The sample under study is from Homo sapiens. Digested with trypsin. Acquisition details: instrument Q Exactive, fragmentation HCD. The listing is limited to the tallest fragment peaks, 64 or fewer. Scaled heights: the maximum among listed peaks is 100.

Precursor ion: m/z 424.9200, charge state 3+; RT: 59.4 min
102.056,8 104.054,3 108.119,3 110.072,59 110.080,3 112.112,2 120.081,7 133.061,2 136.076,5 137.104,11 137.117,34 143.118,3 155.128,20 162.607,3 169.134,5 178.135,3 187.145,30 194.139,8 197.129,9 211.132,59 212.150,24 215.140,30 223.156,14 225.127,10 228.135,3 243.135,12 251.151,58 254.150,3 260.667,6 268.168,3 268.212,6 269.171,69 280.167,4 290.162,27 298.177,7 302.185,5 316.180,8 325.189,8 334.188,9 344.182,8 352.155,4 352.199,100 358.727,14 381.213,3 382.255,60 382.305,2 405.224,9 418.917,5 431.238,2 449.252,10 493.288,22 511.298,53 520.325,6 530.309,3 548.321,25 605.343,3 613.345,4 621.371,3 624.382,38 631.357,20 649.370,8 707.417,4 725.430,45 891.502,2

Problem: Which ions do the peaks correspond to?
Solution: y1 (155.13), y2 (212.15), y3 (269.17), y4 (382.26), y5 (511.30), y6 (624.38), y7 (725.43), b2 (251.15), b3 (352.20), b4 (449.25), b4^2 (225.13), b5 (548.32), b6 (649.37), b6^2 (325.19), b8 (891.50), y1-H2O (137.12), y2-H2O (194.14), y5-H2O (493.29), y7-H2O (707.42), b3-H2O (334.19), b4-H2O (431.24), b5-H2O (530.31), b6-H2O (631.36), b6-H2O^2 (316.18), a2 (223.16), a5 (520.33), a6 (621.37), precursor-H2O^3 (418.92), int. PV-CO (169.13), int. LT-CO (187.15), int. PV (197.13), int. LT (215.14), int. LGG (228.14), int. LE (243.14), int. TPV-H2O (280.17), int. TPV (298.18), int. TLE (344.18), Imm-E (102.06), Imm-H (110.07)

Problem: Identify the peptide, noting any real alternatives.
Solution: HLTPVTLELGGK(+8.01) 0.99